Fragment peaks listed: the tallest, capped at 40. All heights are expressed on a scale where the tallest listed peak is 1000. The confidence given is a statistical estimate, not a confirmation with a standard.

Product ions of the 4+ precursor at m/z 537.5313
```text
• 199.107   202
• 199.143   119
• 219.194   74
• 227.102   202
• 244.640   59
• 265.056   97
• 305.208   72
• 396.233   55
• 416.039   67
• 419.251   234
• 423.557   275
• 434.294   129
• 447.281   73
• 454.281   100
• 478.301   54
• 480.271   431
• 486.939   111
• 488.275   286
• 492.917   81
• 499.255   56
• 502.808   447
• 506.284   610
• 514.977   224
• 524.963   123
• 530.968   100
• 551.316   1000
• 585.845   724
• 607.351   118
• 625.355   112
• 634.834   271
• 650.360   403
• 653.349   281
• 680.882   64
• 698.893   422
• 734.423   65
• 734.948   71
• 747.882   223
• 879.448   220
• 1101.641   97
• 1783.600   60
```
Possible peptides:
  [iTRAQ8plex]-NSFPEPS[Phospho]PAATGK[iTRAQ8plex]R [0.98]
Mods: an iTRAQ 8-plex tag on the N-terminus, phosphorylation on S7 and an iTRAQ 8-plex tag on K13
Chemical formula: C77[13C]14H148N25[15N]2O30P
Calculated monoisotopic mass: 2146.1033 Da
Mass error: -3.4 ppm
Backbone bonds with an ion: 6 of 13
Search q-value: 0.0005
Protein match: histone deacetylase (PHATRDRAFT_45431, B7FXN5)
Location: 303-316
Fragment assignments: 199.107 int. PE-CO | 227.102 int. PE | 265.056 int. PS[Phospho] | 305.208 intact tag | 419.251 b(1) | 423.557 y(9)³⁺ | 454.281 y(6)²⁺ | 488.275 b(2)-H2O | 502.808 y(7)²⁺ | 506.284 b(2) | 585.845 y(9)-H3PO4²⁺ | 625.355 a(3) | 634.834 y(9)²⁺ | 650.360 y(10)-H3PO4²⁺ | 653.349 b(3) | 698.893 y(11)-H3PO4²⁺ | 747.882 y(11)²⁺ | 879.448 b(5)

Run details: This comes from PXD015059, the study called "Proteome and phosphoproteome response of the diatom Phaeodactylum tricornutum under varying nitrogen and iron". Sample organism: Phaeodactylum tricornutum. Recorded for this sample: material: cells. Enzyme used for proteolysis: trypsin. MS used: LTQ Orbitrap Velos.